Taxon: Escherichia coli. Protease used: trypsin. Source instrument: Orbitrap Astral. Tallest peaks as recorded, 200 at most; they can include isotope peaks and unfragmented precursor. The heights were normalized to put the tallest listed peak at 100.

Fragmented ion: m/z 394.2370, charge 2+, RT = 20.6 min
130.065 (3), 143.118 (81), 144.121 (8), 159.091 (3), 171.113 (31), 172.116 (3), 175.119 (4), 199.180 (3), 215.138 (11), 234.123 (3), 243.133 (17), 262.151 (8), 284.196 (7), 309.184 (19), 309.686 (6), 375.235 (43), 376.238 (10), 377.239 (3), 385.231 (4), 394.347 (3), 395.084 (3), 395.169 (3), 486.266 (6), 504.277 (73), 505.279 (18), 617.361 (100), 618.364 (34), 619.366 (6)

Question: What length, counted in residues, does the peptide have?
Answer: 7 amino acid residues.

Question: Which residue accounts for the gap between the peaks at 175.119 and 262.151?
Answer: A difference of 87.032 is observed; it matches serine (S), residue mass 87.032.

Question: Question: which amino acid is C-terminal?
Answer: R (arginine).

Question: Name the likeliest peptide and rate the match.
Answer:
1. GIIELSR (secure, 99%)

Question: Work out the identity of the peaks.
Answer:
617.361: y5
143.118: a2
504.277: y4
375.235: y3
618.364: y5 isotope
171.113: b2
309.184: y5^2+
505.279: y4 isotope
243.133: internal IE
215.138: internal IE-CO
376.238: y3 isotope
144.121: a2 isotope
262.151: y2
284.196: b3
486.266: y4-H2O
619.366: y5 2nd isotope
309.686: y5^2+ isotope
175.119: y1
385.231: p-H2O^2+
172.116: b2 isotope
377.239: y3 2nd isotope

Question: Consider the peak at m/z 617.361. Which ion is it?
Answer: At m/z 617.361: y5, corresponding to the last 5 residues (IELSR), charge 1+.